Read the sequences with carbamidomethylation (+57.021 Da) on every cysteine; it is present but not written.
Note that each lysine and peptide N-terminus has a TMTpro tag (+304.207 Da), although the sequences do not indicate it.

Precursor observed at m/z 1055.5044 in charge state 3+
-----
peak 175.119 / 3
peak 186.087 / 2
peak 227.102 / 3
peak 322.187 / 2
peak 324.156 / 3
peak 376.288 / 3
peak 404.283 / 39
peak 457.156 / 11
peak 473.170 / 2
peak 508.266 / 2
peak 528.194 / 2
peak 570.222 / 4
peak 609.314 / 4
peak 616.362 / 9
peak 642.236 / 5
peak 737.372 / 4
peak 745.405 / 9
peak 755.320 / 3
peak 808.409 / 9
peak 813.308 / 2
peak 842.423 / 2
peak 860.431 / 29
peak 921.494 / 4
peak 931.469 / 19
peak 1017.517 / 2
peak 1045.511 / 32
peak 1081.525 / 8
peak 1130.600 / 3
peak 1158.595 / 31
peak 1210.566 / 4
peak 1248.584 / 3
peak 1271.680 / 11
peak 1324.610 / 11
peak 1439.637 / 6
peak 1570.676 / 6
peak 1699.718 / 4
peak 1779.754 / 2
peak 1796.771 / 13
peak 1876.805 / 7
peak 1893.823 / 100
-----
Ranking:
- VPDEDANLIPPEMDNECIAQTWFR: 0.99
Modifications: only the fixed ones
Error: -0.0 ppm
Explained intensity: 98%
Cleavages seen: 22 of 23
From protein: Ral GTPase-activating protein subunit beta (Ralgapb, P86410)
Residues: 262-285
Observed mass: 3163.491 Da
Residues whose order the peaks leave open: P2-D3
Peak identities:
175.119  y1
186.087  AN internal
227.102  PE internal
322.187  y2
324.156  PPE internal
376.288  a1
404.283  b1
457.156  PDED internal
473.170  PEMD internal
508.266  y3
528.194  PDEDA internal
570.222  PPEMD internal
609.314  y4
616.362  b3
642.236  PDEDAN internal
737.372  y5
745.405  b4
808.409  y6
842.423  b5-H2O
860.431  b5
921.494  y7
931.469  b6
1017.517  a7
1045.511  b7
1081.525  y8
1130.600  a8
1158.595  b8
1210.566  y9
1271.680  b9
1324.610  y10
1439.637  y11
1570.676  y12
1699.718  y13
1779.754  y14-NH3
1796.771  y14
1876.805  y15-NH3
1893.823  y15

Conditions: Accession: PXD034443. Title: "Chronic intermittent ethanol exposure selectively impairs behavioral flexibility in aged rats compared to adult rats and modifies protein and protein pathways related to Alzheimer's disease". Species sampled: Rattus norvegicus. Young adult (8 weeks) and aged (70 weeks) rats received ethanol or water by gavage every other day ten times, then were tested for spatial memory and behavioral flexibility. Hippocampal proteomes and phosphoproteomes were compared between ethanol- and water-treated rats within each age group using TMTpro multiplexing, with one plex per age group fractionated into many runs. Recorded for this sample: material: hippocampus; time: aged (70 weeks old at start); tmt mix: ethanol gavage and water gavage rats; fraction: 16. Proteins were digested with trypsin. Instrument: Q Exactive HF.